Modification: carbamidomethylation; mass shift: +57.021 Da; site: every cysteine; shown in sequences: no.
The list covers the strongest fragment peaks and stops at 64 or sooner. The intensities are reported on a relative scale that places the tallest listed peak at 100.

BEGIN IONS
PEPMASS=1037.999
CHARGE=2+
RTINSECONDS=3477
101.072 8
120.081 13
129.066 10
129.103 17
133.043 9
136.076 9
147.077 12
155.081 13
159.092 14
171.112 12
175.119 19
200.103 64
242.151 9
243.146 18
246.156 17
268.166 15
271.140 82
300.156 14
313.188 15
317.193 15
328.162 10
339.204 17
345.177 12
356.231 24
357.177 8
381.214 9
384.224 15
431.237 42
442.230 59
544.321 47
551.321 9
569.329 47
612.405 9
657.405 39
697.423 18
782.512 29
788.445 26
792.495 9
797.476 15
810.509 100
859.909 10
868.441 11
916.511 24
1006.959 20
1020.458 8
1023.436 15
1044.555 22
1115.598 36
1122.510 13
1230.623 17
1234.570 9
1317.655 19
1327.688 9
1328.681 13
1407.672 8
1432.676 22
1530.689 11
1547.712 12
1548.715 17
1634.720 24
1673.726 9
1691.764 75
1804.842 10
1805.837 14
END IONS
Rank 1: GAAALGSDDSDAQQMLLNAAR [confident]
Elemental formula: C83H139N27O33S
Share of listed intensity explained: 55%
Cleavages seen: 18 of 20
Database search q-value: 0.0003
Source protein: Talin-2-like (LOC116304195, A0A6P8IU60)
Location: 2093-2113
Matched peaks: a2 (101.072); b2 (129.066); internal LG (171.112); y1 (175.119); b3 (200.103); internal ALG (242.151); a4 (243.146); y2 (246.156); b4 (271.140); internal AALG (313.188); y3 (317.193); internal AQQ (328.162); a5 (356.231); b5 (384.224); y4 (431.237); y5 (544.321); y6 (657.405); y7 (788.445); y8 (916.511); y9 (1044.555); y10 (1115.598); y11 (1230.623); y12 (1317.655); y13 (1432.676); y14-NH3 (1530.689); y14 (1547.712); y14 iso1 (1548.715); y16 (1691.764); y17 (1804.842); y17 iso1 (1805.837)

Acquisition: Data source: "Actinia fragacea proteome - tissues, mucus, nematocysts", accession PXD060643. Material from Actinia fragacea was analysed. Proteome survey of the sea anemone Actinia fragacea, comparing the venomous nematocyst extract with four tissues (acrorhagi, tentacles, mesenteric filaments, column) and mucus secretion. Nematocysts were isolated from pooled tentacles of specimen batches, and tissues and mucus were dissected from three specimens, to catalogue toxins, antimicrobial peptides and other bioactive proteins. Recorded for this sample: extract: SDT buffer protein extract, trypsin digest. For digestion, trypsin was used. Which instrument and fragmentation? Q Exactive HF and HCD.